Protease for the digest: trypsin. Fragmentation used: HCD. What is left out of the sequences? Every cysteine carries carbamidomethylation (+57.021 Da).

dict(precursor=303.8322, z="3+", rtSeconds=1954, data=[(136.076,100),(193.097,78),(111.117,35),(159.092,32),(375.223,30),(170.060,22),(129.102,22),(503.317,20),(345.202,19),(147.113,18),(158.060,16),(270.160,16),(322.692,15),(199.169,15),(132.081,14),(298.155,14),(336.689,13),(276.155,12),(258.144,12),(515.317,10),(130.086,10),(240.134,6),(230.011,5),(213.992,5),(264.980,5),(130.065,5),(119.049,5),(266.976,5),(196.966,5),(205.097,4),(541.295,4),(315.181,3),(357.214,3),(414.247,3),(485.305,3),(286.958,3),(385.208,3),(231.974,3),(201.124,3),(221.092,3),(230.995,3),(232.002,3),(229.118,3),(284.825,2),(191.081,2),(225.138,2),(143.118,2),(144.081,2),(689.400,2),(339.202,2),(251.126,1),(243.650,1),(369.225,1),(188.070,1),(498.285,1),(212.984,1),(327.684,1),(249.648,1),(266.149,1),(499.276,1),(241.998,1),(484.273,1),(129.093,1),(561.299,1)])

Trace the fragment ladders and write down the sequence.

The neutral mass is 908.475 Da for the 3+ precursor at m/z 303.8322.

Reading from the C-terminal end, the y series starts at water plus a proton (19.018):
y1 147.113: +128.095 = K
y2 276.155: +129.042 = E
y3 375.223: +99.068 = V
y4 503.317: +128.094 = K
y5 689.400: +186.083 = W
How far from the last y ion to MH+? 220.08 = a gap that fits G + Y (order open)

That gives <gap 220.08>WKVEK; these steps do not settle the rest.

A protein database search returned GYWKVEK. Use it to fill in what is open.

220.08 = GY (calculated 220.085)
The whole peptide comes to 908.476 Da, against 908.475 measured.

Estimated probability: 99%
Peak assignments: 129.10 (y1-H2O+); 130.09 (y1-NH3+); 136.08 (imm. Y); 147.11 (y1+); 159.09 (imm. W); 193.10 (a2+); 201.12 (internal VE-CO); 221.09 (b2+); 229.12 (internal VE); 243.65 (y4-NH3++); 258.14 (y2-H2O+); 276.16 (y2+); 284.83 (y6+++); 298.16 (prec-NH3+++); 315.18 (internal WK); 336.69 (y5-NH3++); 345.20 (y5++); 357.21 (y3-H2O+); 375.22 (y3+); 414.25 (internal WKV); 485.31 (y4-H2O+); 503.32 (y4+); 689.40 (y5+)